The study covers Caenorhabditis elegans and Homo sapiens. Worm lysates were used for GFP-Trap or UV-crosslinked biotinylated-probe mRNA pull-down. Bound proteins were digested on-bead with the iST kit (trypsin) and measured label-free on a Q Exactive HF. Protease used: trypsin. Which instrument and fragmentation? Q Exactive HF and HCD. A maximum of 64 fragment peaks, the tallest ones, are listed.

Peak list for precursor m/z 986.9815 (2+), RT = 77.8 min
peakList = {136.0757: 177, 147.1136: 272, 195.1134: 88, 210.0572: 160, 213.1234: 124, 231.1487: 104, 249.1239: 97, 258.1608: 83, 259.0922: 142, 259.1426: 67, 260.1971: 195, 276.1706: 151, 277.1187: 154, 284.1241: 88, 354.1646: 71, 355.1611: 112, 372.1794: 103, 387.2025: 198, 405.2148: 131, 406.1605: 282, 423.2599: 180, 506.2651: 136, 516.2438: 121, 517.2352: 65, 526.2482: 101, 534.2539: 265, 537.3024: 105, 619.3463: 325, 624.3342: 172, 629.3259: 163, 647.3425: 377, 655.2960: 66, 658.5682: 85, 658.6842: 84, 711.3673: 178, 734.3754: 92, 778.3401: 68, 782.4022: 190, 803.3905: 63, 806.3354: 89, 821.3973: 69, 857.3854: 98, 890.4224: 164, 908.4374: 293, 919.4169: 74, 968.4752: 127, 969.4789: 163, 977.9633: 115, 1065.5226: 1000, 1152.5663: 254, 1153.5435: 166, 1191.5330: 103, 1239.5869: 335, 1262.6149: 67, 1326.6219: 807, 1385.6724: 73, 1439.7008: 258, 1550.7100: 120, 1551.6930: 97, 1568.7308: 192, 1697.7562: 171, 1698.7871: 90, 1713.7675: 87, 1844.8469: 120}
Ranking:
* KFEEISSSPGEASSNYLK [99%]
Mods: none; Share of listed intensity explained: 85%; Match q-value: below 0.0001; Observed mass: 1971.948 Da; Order not fixed by the main ion series: G10-E11
Annotated peaks:
- immonium Y, 136.0757
- y1, 147.1136
- int(FE-CO), 249.1239
- b2-H2O, 258.1608
- int(EE), 259.0922
- b2-NH3, 259.1426
- y2, 260.1971
- b2, 276.1706
- int(FE), 277.1187
- int(PGE), 284.1241
- int(EEI-H2O), 354.1646
- int(PGEA), 355.1611
- int(EEI), 372.1794
- b3-H2O, 387.2025
- b3, 405.2148
- int(FEE), 406.1605
- y3, 423.2599
- a4, 506.2651
- b4-H2O, 516.2438
- b4-NH3, 517.2352
- b4, 534.2539
- y4, 537.3024
- a5, 619.3463
- y5, 624.3342
- b5-H2O, 629.3259
- b5, 647.3425
- y13-NH3²⁺, 655.2960
- y6, 711.3673
- b6, 734.3754
- y7, 782.4022
- b7-H2O, 803.3905
- b7, 821.3973
- b16²⁺, 857.3854
- b8-H2O, 890.4224
- b8, 908.4374
- y9, 968.4752
- parent-H2O²⁺, 977.9633
- y10, 1065.5226
- y11, 1152.5663
- b11, 1191.5330
- y12, 1239.5869
- b12, 1262.6149
- y13, 1326.6219
- y14, 1439.7008
- b15, 1550.7100
- y15-NH3, 1551.6930
- y15, 1568.7308
- b16, 1713.7675
- y17, 1844.8469